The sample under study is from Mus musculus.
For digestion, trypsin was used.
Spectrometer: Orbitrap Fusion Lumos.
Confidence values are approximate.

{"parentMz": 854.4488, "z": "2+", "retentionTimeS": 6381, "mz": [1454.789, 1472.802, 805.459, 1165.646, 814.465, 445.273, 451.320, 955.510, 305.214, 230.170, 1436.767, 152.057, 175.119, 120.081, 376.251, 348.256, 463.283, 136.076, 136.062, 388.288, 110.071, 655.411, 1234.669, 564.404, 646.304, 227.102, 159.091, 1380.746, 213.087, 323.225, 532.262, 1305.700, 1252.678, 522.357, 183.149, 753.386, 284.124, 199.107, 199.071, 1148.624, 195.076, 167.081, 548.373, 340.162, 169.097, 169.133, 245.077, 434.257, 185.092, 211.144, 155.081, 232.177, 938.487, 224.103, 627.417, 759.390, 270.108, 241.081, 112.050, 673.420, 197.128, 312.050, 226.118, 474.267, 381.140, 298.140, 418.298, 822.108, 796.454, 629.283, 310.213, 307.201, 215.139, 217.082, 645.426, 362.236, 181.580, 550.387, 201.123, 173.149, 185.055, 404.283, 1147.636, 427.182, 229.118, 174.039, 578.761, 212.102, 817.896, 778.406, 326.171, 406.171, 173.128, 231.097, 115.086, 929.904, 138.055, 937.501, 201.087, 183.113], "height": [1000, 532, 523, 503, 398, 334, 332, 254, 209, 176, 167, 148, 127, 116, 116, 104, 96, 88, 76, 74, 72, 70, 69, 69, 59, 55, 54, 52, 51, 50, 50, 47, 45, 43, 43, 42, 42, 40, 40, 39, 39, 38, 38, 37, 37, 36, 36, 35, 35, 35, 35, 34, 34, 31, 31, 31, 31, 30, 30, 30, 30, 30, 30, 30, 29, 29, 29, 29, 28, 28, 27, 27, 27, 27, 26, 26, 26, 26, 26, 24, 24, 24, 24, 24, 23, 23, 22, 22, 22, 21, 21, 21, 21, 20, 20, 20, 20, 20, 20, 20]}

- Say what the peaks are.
  y1 (175.119) | y4 (532.262) | y5 (646.304) | y6 (759.390) | y8 (955.510) | y10 (1165.646) | b1 (376.251) | b4 (753.386) | y5-NH3 (629.283) | y8-NH3 (938.487) | y10-NH3 (1148.624) | y11-H3PO4 (1234.669) | b2-H3PO4 (445.273) | b4-H3PO4 (655.411) | a1 (348.256) | prec-H3PO4^2 (805.459) | internal-LPV (310.213) | imm W (159.091) | tag ion (305.214)

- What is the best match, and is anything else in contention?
  [TMTpro]-AS[Phospho]PLPVLNWGNR
Confidence in the match: almost certain

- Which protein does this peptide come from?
  G1/S-specific cyclin-E1 (Ccne1, Q61457), residues 100 to 111.

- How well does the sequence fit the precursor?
  Computed m/z 854.4488, giving 0.0 ppm error.

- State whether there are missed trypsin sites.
  No, none.

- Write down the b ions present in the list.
  b1 and b4.